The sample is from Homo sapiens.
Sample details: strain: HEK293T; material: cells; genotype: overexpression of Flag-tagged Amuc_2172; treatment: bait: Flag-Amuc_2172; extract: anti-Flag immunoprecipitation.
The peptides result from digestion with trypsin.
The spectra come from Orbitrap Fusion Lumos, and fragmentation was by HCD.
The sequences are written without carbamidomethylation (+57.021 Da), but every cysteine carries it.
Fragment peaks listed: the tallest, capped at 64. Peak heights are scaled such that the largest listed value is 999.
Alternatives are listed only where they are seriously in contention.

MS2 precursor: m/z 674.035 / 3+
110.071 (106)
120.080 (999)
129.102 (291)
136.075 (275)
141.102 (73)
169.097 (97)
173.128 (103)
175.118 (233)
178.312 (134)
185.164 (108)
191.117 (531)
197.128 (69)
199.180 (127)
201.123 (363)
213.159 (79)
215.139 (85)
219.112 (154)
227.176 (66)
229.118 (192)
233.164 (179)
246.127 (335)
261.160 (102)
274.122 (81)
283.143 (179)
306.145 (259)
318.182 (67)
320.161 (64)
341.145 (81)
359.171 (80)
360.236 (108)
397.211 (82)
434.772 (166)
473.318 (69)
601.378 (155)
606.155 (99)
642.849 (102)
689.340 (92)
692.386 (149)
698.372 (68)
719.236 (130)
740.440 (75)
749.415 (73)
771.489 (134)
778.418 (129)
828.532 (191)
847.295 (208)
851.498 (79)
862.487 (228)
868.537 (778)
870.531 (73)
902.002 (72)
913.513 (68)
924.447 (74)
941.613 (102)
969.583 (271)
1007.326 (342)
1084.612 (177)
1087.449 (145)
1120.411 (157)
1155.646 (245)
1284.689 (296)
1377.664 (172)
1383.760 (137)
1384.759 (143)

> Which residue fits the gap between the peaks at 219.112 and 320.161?
The distance between the peaks is 101.049, which fits the residue mass of threonine (T), 101.048.

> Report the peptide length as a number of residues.
Its length is 19 residues.

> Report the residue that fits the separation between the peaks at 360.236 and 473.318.
Difference 113.082, in line with leucine or isoleucine (L/I) (residue mass 113.084).

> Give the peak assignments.
y3 360.236 | y4 473.318 | y5 601.378 | y7 771.489 | y8 868.537 | y8^2 434.772 | y9 969.583 | y10 1084.612 | y11 1155.646 | y12 1284.689 | y12^2 642.849 | y13 1383.760 | y13^2 692.386 | b2 219.112 | b3 320.161 | y1-H2O 129.102 | b4-H2O 359.171 | a2 191.117 | int. IV-CO 185.164 | int. VE-CO 201.123 | int. IV 213.159 | int. VE 229.118 | int. FI-CO 233.164 | int. FI 261.160 | int. FTG 306.145 | int. GFI 318.182 | immonium F 120.080 | y13 isotope 1384.759

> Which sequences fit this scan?
- AFTGFIVEADTPGIQIGRK (99%)

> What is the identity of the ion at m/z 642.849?
The m/z 642.849 peak is y12^2, meaning the last 12 residues (EADTPGIQIGRK), charge 2+.